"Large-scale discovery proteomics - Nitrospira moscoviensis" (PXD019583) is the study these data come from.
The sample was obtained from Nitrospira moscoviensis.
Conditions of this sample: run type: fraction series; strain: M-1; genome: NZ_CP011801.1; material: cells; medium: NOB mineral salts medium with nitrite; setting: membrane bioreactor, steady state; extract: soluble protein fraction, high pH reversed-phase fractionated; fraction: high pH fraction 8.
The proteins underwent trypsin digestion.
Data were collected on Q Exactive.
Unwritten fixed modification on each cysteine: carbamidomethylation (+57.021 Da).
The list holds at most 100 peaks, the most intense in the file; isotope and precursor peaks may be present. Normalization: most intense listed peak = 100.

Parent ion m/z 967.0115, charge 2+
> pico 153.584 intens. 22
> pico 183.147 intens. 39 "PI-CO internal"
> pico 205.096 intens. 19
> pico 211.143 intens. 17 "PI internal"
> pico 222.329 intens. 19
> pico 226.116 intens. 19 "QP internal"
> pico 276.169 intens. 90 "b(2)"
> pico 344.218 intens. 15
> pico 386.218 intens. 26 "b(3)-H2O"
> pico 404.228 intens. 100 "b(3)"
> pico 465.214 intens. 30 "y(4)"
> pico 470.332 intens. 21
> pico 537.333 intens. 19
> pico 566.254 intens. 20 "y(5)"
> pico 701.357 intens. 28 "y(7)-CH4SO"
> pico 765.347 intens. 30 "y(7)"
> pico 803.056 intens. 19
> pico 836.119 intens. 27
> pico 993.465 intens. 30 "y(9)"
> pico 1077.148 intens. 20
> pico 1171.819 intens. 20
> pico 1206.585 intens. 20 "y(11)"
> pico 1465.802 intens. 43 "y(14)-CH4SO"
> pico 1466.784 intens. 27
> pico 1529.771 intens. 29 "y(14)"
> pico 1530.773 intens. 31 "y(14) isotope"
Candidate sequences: {"FKQPILNVLDAQTGM(+15.99)NK": 0.90}
Mods: oxidation on M15
Molecular formula: C85H141N23O26S
Precursor mass error: -2.8 ppm
Share of listed intensity explained: 71%
Backbone bonds with an ion: 7 of 16
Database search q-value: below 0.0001
Species: Nitrospira moscoviensis